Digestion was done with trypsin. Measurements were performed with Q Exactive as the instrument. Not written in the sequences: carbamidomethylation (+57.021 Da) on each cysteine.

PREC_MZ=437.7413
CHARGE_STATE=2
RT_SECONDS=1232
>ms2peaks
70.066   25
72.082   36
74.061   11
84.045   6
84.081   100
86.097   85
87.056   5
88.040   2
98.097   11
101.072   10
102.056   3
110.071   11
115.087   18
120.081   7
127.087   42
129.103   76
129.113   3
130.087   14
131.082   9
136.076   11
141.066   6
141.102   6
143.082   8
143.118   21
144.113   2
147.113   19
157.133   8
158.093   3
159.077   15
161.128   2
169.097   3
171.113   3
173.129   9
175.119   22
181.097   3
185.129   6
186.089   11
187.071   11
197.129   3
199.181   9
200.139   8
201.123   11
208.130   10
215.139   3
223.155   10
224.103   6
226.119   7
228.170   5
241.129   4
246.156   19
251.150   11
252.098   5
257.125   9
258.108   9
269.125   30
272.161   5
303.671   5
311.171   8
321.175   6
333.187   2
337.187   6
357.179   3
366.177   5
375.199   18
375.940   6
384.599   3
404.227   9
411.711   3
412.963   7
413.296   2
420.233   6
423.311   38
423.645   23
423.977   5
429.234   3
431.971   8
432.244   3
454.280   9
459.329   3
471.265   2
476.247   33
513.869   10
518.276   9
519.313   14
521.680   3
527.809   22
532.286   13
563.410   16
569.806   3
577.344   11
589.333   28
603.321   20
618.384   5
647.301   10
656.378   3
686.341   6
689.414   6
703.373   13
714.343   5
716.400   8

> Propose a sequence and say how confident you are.
SALAQAASR, 99%

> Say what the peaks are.
175.119 y1, 333.187 y3, 404.227 y4, 532.286 y5, 603.321 y6, 716.400 y7, 159.077 b2, 272.161 b3, 158.093 y1-NH3, 141.066 b2-H2O, 131.082 a2, 429.234 prec-NH3(2+), 84.045 Q-NH3 immonium, 86.097 L/I immonium, 101.072 Q immonium, 129.113 R immonium

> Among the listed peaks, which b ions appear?
b2 and b3.

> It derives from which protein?
2-aminoethylphosphonate--pyruvate transaminase (phnW, A0AAW3MQS4, Burkholderia ubonensis), residues 205 to 213.

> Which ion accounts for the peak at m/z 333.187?
The peak at m/z 333.187 belongs to y3, i.e. the last 3 residues (ASR), charge 1+.

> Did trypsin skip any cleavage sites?
No.